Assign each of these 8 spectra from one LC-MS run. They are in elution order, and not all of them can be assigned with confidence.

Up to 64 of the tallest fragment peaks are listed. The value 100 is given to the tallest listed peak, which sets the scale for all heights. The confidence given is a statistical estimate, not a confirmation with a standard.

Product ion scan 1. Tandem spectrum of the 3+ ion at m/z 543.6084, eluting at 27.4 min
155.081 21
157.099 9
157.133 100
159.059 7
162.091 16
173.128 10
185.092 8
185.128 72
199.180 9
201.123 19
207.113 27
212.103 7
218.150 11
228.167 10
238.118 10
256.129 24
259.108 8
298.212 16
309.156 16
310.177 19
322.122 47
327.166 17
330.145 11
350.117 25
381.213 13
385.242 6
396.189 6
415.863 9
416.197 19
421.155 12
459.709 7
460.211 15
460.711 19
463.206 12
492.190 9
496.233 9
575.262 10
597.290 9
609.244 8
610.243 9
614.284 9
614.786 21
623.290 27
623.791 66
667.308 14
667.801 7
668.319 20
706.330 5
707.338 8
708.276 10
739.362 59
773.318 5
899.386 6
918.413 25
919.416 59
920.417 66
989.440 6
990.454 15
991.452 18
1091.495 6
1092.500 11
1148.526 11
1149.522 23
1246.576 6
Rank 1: ALLSPGTAPDC(cam)HVYK
Probability: 0.99
Bond coverage: 7 of 14; Protein's organism: Equus caballus; Observed mass: 1627.803 Da
Fragment ions:
  157.133 a2
  185.128 b2
  238.118 internal PGT-H2O
  256.129 internal PGT
  298.212 b3
  310.177 y2
  327.166 internal PGTA
  385.242 b4
  459.709 y7^2+
  609.244 internal PDC(cam)HV
  614.284 y11-NH3^2+
  706.330 y5
  918.413 y7
  989.440 y8

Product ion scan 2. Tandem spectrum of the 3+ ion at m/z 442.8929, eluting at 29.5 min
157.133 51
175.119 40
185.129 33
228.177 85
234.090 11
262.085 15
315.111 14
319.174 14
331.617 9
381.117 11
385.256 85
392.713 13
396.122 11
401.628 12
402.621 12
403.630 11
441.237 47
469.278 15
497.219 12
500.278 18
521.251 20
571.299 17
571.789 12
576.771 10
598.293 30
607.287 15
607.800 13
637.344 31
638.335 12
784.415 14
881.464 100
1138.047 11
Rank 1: LATC(cam)PFHDPLR
Probability: 0.99
Bond coverage: 9 of 10; Protein's organism: Equus caballus; Observed mass: 1325.657 Da
Fragment ions:
  157.133 a2
  175.119 y1
  185.129 b2
  234.090 internal TC(cam)-CO
  262.085 internal TC(cam)
  319.174 y5^2+
  385.256 y3
  392.713 y6^2+
  441.237 y7^2+
  500.278 y4
  521.251 y8^2+
  576.771 b10^2+
  598.293 y10-H2O^2+
  607.287 y10^2+
  637.344 y5
  784.415 y6
  881.464 y7

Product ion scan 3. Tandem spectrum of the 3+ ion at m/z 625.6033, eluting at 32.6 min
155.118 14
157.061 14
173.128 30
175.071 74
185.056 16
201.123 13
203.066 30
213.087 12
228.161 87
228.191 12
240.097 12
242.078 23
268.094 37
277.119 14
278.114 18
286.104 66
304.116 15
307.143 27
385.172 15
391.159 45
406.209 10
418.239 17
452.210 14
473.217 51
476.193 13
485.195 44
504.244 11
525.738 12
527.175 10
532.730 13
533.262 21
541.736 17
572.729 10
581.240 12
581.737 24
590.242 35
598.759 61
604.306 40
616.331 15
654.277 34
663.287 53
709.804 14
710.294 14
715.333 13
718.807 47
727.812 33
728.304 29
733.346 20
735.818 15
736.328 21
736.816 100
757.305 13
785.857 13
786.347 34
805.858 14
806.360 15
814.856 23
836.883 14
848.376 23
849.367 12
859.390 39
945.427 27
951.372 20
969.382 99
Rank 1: DSTVFENLPDEADRDK with an aluminium ion in place of three protons (+23.958 Da) (unlocalised)
Probability: 0.90
Protein's organism: Equus caballus; Observed mass: 1873.788 Da
Fragment ions:
  173.128 internal TV-CO
  175.071 a2
  185.056 b2-H2O
  201.123 internal TV
  203.066 b2
  277.119 internal FE
  286.104 b3-H2O
  304.116 b3
  385.172 b4-H2O
  391.159 internal FEN
  418.239 y3
  476.193 y8-H2O^2+
  485.195 y8^2+
  504.244 internal FENL
  532.730 y9-H2O^2+
  533.262 y4
  541.736 y9^2+
  590.242 y10-NH3^2+
  598.759 y10^2+
  604.306 y5
  654.277 y11-H2O^2+
  663.287 y11^2+
  715.333 y6-H2O
  727.812 y12-H2O^2+
  728.304 y12-NH3^2+
  733.346 y6
  736.816 y12^2+
  786.347 y13^2+
  836.883 y14^2+
  951.372 y8-H2O
  969.382 y8

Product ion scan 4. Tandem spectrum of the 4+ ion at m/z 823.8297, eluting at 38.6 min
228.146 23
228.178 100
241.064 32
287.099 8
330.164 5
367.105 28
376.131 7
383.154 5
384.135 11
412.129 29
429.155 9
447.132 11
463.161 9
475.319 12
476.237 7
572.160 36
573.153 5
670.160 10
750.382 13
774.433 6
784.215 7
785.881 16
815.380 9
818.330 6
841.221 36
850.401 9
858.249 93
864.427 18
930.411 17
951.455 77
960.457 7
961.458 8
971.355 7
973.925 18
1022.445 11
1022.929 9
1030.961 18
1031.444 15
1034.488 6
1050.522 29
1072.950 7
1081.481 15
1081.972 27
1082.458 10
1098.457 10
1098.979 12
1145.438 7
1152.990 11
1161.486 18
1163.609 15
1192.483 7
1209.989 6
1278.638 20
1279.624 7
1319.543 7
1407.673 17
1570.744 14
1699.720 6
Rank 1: C(pyrocam)PGNC(cam)DNGLC(cam)TNSC(cam)EYEDLVSNC(cam)DSLKK
Probability: 0.70
Observed mass: 3291.290 Da
Fragment ions:
  241.064 b2
  287.099 internal DNG
  376.131 internal C(cam)TN
  384.135 a4
  412.129 b4
  429.155 internal PGNC(cam)
  447.132 internal GNC(cam)D
  463.161 internal C(cam)TNS
  475.319 y4
  476.237 y8^2+
  572.160 b5
  670.160 b6-NH3
  750.382 y6
  784.215 b7-NH3
  785.881 y13^2+
  841.221 b8-NH3
  850.401 y14^2+
  858.249 b8
  864.427 y7
  930.411 y15^2+
  951.455 y8
  973.925 y16^2+
  1022.445 y17-NH3^2+
  1030.961 y17^2+
  1050.522 y9
  1072.950 y18-NH3^2+
  1081.481 y18^2+
  1152.990 y19-NH3^2+
  1161.486 y19^2+
  1163.609 y10
  1278.638 y11
  1407.673 y12
  1570.744 y13

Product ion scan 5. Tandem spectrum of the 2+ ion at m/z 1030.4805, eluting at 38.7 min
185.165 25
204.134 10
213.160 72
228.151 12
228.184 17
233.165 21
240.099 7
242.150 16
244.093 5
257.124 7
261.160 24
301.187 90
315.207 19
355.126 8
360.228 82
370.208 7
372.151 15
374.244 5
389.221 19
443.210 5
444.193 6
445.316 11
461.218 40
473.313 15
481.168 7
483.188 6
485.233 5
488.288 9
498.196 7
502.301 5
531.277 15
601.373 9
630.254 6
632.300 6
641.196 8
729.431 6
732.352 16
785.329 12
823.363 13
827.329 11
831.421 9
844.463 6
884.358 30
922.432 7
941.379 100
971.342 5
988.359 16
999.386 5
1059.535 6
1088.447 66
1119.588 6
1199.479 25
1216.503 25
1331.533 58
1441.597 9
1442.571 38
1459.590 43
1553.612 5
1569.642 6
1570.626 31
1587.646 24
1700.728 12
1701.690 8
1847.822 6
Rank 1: VLFLQQDQFGGN(-nh3)GPDC(cam)PGK
Probability: 0.70
Observed mass: 2058.946 Da
Fragment ions:
  185.165 a2
  204.134 y2
  213.160 b2
  233.165 internal LF-CO
  242.150 internal LQ
  244.093 internal QD
  257.124 internal QQ
  261.160 internal LF
  301.187 y3
  360.228 b3
  370.208 internal LQQ
  372.151 internal QQD
  374.244 internal LFL
  389.221 internal FLQ
  443.210 y4-H2O
  444.193 y4-NH3
  445.316 a4
  461.218 y4
  473.313 b4
  485.233 internal LQQD
  502.301 internal LFLQ
  601.373 b5
  729.431 b6
  785.329 y15-H2O^2+
  827.329 y8
  844.463 b7
  884.358 y9
  941.379 y10
  1088.447 y11
  1119.588 b9
  1199.479 y12-NH3
  1216.503 y12
  1331.533 y13
  1442.571 y14-NH3
  1459.590 y14
  1569.642 y15-H2O
  1570.626 y15-NH3
  1587.646 y15
  1700.728 y16

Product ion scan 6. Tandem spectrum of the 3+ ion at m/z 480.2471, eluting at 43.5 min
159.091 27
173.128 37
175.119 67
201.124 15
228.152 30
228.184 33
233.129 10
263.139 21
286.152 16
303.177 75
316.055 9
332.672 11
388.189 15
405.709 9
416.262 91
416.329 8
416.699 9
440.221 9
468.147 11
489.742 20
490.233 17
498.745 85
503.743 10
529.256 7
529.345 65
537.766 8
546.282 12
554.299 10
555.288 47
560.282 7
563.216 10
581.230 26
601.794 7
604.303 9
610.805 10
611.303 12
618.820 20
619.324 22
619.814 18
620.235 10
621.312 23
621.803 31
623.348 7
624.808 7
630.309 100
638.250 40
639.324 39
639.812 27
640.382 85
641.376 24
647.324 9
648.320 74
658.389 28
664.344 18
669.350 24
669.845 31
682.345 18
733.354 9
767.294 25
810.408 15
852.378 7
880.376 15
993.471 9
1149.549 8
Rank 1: VTEIWQELLQR and an aluminium ion in place of three protons (+23.958 Da), position not fixed by the fragments
Probability: 0.90
Protein's organism: Equus caballus; Observed mass: 1437.719 Da
Fragment ions:
  159.091 immonium W
  173.128 a2
  175.119 y1
  201.124 b2
  286.152 y2-NH3
  303.177 y2
  332.672 y5-H2O^2+
  405.709 y6^2+
  416.262 y3
  468.147 internal WQE(al)
  489.742 y7-H2O^2+
  490.233 y7-NH3^2+
  498.745 y7^2+
  529.345 y4
  546.282 y8-H2O^2+
  555.288 y8^2+
  581.230 internal IWQE(al)
  610.805 y9-H2O^2+
  611.303 y9-NH3^2+
  619.814 y9^2+
  664.344 y5-H2O
  682.345 y5
  810.408 y6

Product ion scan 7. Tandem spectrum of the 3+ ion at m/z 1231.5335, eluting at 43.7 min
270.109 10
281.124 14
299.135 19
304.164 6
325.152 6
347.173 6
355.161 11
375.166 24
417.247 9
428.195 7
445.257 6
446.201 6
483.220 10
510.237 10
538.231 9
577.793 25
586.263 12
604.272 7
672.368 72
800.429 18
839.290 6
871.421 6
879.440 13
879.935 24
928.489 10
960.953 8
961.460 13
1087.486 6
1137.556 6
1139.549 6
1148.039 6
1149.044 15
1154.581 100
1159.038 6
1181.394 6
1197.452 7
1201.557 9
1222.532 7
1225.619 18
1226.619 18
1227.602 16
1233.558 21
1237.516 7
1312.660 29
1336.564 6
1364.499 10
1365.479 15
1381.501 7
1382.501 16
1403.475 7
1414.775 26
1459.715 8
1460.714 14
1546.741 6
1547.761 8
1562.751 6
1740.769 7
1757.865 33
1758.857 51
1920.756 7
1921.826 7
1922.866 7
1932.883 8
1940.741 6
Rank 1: DGPMC(cam)M(ox)FDNQGGAPNYYPNSFSAPEQQPSALER as its M+1 isotope
Probability: 0.45
Could also be: DGPM(ox)C(cam)MFDNQGGAPNYYPNSFSAPEQQPSALER as its M+1 isotope [0.30]; DGPMC(cam)MFDNQGGAP(ox)NYYPNSFSAPEQQPSALER as its M+1 isotope [0.10]
Same sequence; the site is what is uncertain.
Protein's organism: Equus caballus; Observed mass: 3691.579 Da (M+1 peak)
Fragment ions for the first candidate:
  270.109 b3
  281.124 internal PNS-H2O
  299.135 internal PNS
  304.164 y2
  355.161 internal PEQ
  375.166 internal PNY
  417.247 y3
  483.220 internal PEQQ
  538.231 internal PNYY
  577.793 y10^2+
  604.272 internal PNSFSA
  672.368 y6
  800.429 y7
  879.440 y16^2+
  879.935 y16^2+ isotope
  928.489 y8
  960.953 y17^2+
  961.460 y17^2+ isotope
  1137.556 y10-NH3
  1148.039 y20^2+
  1154.581 y10
  1225.619 y11
  1226.619 y11 isotope
  1312.660 y12
  1459.715 y13
  1460.714 y13 isotope
  1546.741 y14
  1757.865 y16
  1758.857 y16 isotope

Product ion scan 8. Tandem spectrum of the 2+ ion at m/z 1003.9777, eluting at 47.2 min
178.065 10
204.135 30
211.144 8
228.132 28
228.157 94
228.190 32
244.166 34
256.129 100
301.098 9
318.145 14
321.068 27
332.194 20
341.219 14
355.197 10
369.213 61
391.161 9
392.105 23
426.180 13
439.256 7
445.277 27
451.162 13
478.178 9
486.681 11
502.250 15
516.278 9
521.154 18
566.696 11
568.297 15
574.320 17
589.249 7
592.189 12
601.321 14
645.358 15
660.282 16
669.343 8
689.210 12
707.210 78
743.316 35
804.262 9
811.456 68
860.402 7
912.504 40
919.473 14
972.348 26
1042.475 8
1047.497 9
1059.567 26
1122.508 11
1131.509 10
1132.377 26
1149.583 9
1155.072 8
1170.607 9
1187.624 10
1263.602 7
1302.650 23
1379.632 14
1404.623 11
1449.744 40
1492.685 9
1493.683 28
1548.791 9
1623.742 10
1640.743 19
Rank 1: (fo)-NLLFNDNTEC(cam)LAELQGK
Probability: 0.90
Bond coverage: 8 of 16; Protein's organism: Equus caballus; Observed mass: 2005.941 Da
Fragment ions:
  204.135 y2
  228.132 a2
  256.129 b2
  332.194 y3
  341.219 a3
  369.213 b3
  445.277 y4
  516.278 b4
  574.320 y5
  645.358 y6

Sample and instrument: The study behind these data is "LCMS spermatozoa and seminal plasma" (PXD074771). Sample species: Equus caballus. Conditions of this sample: material: spermatozoa (semen pellet). Digestion protease: trypsin. Spectra from Q Exactive HF, fragmentation method HCD.